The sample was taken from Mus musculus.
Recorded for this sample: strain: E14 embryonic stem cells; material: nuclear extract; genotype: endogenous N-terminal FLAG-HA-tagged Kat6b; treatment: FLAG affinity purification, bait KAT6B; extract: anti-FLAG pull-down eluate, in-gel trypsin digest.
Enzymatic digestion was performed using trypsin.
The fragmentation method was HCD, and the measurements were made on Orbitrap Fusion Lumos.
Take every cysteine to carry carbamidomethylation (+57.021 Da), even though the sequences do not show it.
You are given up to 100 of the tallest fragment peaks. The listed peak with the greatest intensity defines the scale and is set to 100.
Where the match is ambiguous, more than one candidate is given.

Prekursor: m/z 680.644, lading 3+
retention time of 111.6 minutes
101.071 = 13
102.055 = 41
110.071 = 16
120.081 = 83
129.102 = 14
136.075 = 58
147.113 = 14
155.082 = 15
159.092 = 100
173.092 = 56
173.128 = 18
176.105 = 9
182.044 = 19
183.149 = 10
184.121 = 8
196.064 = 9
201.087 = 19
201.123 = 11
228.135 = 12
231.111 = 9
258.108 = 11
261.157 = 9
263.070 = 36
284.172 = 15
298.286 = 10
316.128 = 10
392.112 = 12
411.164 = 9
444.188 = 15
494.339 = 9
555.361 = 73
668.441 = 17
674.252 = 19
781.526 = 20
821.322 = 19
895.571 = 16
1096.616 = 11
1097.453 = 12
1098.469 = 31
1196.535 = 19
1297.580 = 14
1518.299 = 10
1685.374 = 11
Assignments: y1 +K = 147.113; y2 +H = 284.172; y5 +CDD = 674.252; y6 +F = 821.322; y6^2 = 411.164; y8 +YL = 1097.453; y9 +V = 1196.535; y10 +T = 1297.580; b2 +AE = 201.087; y1-H2O = 129.102; a2 = 173.092; VT-CO internal = 173.128; VT internal = 201.123; QV internal = 228.135; EQ internal = 258.108; LF internal = 261.157; EW internal = 316.128; WEQ internal = 444.188; immonium Q = 101.071; immonium E = 102.055; immonium H = 110.071; immonium F = 120.081; immonium Y = 136.075; immonium W = 159.092
Proposed sequence: AEWEQVTVYLFCDDHK, very strong, 99%
Modified residues: only the fixed ones
Molecular formula: C92H130N22O29S
Calculated monoisotopic mass: 2038.9095 Da
Matched intensity: 64%
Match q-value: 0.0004
Organism: Mus musculus
Stretches of unproven order: A1-E2, W3-V6, Y9-L10, C12-D14